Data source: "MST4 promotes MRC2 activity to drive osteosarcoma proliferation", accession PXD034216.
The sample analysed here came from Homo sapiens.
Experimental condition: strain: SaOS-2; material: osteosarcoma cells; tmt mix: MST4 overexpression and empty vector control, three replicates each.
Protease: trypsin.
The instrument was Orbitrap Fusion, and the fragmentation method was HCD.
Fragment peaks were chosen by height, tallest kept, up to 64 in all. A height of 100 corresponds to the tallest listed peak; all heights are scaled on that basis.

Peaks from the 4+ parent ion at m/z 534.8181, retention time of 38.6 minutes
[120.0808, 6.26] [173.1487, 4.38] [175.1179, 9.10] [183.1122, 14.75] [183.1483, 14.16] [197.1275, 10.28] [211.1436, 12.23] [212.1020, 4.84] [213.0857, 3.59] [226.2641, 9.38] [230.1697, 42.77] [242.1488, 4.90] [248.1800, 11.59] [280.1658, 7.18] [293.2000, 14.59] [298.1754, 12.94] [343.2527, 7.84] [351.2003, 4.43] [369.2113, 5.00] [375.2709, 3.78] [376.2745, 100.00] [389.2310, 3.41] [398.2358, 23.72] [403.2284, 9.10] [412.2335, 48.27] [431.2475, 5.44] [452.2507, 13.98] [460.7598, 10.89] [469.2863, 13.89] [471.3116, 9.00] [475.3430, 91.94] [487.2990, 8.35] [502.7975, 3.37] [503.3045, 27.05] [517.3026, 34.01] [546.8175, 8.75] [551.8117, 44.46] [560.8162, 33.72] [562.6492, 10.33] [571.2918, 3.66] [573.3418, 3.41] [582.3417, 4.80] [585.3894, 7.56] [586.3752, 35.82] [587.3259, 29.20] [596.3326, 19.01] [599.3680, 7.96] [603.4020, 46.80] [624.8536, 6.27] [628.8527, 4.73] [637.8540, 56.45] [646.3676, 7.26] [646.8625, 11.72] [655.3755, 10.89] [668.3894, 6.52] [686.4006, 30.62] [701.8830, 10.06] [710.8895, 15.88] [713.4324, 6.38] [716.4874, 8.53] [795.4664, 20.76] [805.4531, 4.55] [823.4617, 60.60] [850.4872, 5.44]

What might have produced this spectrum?
[TMT6plex]-LQQSHPLSATQIQVK[TMT6plex] (99%)

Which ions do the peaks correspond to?
int(PL-CO) (183.1483) | int(PL) (211.1436) | tag ion (230.1697) | int(QI) (242.1488) | int(PLS-H2O) (280.1658) | int(PLS) (298.1754) | b1 (343.2527) | int(PLSA) (369.2113) | y1 (376.2745) | b5-H2O++ (403.2284) | b5++ (412.2335) | b6-NH3++ (452.2507) | b6++ (460.7598) | b2 (471.3116) | y2 (475.3430) | b7++ (517.3026) | b8-H2O++ (551.8117) | b8++ (560.8162) | b3-NH3 (582.3417) | y3-H2O (585.3894) | y3-NH3 (586.3752) | b9-H2O++ (587.3259) | b9++ (596.3326) | b3 (599.3680) | y3 (603.4020) | b10-H2O++ (637.8540) | b10++ (646.8625) | b4-H2O (668.3894) | b4 (686.4006) | b11-H2O++ (701.8830) | b11++ (710.8895) | y4 (716.4874) | a5 (795.4664) | b5-H2O (805.4531) | b5 (823.4617)

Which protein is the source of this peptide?
Spectrin alpha chain, non-erythrocytic 1 (SPTAN1, Q13813), residues 321 to 335.

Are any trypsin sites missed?
None were missed.

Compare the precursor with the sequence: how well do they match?
Error in ppm: -1.7 (calculated m/z 534.8190).